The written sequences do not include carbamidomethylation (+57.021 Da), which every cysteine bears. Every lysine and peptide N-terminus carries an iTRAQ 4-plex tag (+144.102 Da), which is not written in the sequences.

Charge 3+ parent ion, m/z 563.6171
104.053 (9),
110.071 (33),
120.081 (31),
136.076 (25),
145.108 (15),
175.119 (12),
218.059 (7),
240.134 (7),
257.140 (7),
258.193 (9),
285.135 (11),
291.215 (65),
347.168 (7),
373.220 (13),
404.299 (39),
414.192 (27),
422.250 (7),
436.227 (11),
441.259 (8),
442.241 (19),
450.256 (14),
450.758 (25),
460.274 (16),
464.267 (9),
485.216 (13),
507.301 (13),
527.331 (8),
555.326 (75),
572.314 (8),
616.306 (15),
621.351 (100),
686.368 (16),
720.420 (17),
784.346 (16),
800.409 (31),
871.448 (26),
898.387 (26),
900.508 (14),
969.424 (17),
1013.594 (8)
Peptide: IDS(ph)LMNAVGCLK
Reliability: confident
Not ruled out: none
Chemical formula: C63[13C]6H122N17[15N]2O23PS2
Precursor mass error: +0.8 ppm
Share of listed intensity explained: 60%
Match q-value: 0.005
Order not shown by the fragments: S3-M5, G9-C10
Ion assignments: [(291.215, "y1+"), (404.299, "y2+"), (621.351, "y4+"), (720.420, "y5+"), (258.193, "b1+"), (373.220, "b2+"), (784.346, "b5+"), (898.387, "b6+"), (969.424, "b7+"), (442.241, "b3-H3PO4+"), (555.326, "b4-H3PO4+"), (686.368, "b5-H3PO4+"), (800.409, "b6-H3PO4+"), (871.448, "b7-H3PO4+"), (218.059, "int(GC)"), (104.053, "imm. M"), (145.108, "intact tag")]

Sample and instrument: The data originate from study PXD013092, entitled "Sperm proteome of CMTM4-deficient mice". Species sampled: Mus musculus. Conditions of this sample: material: sperm; itraq mix: Cmtm4 knockout and wild type. Proteolytic enzyme: trypsin. The instrument in this experiment was Q Exactive.